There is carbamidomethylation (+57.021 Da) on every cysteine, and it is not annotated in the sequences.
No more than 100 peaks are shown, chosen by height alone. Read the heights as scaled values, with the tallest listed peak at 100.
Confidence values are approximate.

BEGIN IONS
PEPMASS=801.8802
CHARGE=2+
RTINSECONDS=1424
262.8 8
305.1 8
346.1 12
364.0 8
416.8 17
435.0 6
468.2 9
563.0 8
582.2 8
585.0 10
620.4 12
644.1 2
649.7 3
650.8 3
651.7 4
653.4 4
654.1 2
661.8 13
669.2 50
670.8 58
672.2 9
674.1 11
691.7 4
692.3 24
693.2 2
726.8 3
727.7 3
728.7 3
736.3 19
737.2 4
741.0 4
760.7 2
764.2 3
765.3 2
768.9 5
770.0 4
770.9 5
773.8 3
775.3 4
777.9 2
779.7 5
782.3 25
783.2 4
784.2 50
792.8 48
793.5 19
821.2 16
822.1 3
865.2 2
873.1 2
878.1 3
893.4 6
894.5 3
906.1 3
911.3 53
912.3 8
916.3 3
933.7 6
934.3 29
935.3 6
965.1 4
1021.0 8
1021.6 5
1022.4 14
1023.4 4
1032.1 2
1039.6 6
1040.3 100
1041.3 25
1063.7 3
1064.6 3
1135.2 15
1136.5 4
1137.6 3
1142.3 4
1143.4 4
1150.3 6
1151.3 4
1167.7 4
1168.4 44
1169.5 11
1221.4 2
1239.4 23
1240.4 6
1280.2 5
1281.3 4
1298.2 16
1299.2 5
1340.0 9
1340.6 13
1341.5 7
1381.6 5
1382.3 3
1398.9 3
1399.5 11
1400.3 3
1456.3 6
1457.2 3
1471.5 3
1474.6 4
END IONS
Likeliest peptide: MMTAKEEISNYTGK
Confidence in the match: high
Formula: C67H111N17O24S2; Precursor mass error: +1.8 ppm; Intensity explained: 69%; Cleavages seen: 12 of 13; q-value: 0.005; Protein: Aldehyde-alcohol dehydrogenase (C8U37_1337, A0A2T5I843); Protein positions: 14-27; Neutral mass: 1601.746 Da; Order not shown by the fragments: G13-K14
Fragment assignments: 262.8 b2; 305.1 y3; 346.1 b3-H2O; 364.0 b3; 435.0 b4; 468.2 y4; 582.2 y5; 620.4 y11++; 661.8 y12-H2O++; 669.2 y6; 670.8 y12++; 674.1 b6-H2O; 692.3 b6; 693.2 b6 M+1; 736.3 y13++; 764.2 y7-H2O; 782.3 y7; 783.2 y7 M+1; 792.8 parent-H2O++; 793.5 parent-NH3++; 821.2 b7; 822.1 b7 M+1; 893.4 y8-H2O; 894.5 y8-H2O M+1; 911.3 y8; 912.3 y8 M+1; 916.3 b8-H2O; 934.3 b8; 935.3 b8 M+1; 1040.3 y9; 1041.3 y9 M+1; 1135.2 b10; 1168.4 y10; 1169.5 y10 M+1; 1221.4 y11-H2O; 1239.4 y11; 1240.4 y11 M+1; 1340.6 y12; 1341.5 y12 M+1; 1381.6 b12-H2O; 1399.5 b12; 1471.5 y13

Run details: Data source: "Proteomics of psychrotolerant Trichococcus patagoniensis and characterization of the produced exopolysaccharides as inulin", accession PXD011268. The material is from Trichococcus patagoniensis. Cleavage enzyme: trypsin. Setup: LTQ Orbitrap, CID. Expect fragment mass errors of up to 0.5 m/z.